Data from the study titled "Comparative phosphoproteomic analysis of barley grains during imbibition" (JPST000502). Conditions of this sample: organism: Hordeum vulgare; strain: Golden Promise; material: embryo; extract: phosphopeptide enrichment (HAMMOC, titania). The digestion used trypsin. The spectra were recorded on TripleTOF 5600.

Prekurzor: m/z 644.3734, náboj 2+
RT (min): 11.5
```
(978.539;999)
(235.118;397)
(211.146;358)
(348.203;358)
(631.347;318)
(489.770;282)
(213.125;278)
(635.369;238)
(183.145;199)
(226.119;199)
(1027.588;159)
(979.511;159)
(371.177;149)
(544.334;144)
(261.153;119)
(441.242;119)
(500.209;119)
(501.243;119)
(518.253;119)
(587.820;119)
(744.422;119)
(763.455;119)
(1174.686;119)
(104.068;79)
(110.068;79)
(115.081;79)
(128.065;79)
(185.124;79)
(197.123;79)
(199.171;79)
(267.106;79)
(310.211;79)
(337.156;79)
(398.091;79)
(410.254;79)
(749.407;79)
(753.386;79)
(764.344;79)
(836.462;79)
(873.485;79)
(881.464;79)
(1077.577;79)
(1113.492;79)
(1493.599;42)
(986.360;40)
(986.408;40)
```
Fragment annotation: 978.539 -> y8+, 235.118 -> int. PH, 211.146 -> b2+, 348.203 -> int. PHI, 631.347 -> y5+, 489.770 -> y8++, 635.369 -> parent-H2O++, 1027.588 -> b9+, 544.334 -> b5+, 261.153 -> y2+, 441.242 -> y7++, 518.253 -> y4+, 744.422 -> y6+, 310.211 -> b3+
Match: LPVPHIIQENK (prob. 99%)
Modifications: none; Intensity explained: 54%; Bonds covered: 7 of 10; Order not shown by the fragments: L1-P2, Q8-E9, N10-K11